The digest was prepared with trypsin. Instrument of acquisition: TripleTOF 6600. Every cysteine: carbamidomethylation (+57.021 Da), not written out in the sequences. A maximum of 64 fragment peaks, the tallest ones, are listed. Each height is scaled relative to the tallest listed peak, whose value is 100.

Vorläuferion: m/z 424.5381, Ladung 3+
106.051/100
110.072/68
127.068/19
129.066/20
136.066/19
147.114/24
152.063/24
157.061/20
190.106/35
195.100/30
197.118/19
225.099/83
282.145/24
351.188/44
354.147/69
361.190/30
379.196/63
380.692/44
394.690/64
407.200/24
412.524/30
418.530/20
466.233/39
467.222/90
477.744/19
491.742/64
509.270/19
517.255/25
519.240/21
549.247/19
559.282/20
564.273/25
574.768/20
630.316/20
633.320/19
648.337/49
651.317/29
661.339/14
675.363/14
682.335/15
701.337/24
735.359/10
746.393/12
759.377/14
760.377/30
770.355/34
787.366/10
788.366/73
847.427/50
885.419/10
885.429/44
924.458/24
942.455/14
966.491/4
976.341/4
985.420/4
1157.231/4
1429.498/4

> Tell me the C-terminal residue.
Serine, written S.

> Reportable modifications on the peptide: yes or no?
None.

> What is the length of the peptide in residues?
The peptide is 12 residues long.

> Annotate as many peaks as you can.
106.051 y1, 467.222 b4, 225.099 b2, 788.366 b7, 354.147 b3, 110.072 imm. H, 394.690 b7²⁺, 491.742 b9²⁺, 379.196 internal-PPPS, 466.233 y5-H2O, 770.355 b7-H2O, 760.377 a7, 651.317 b6, 564.273 b5, 282.145 internal-PPS, 418.530 precursor-H2O³⁺, 574.768 b11-H2O²⁺, 787.366 y8-H2O, 885.419 b8

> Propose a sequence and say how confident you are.
SHELPSHPPPSS [99%]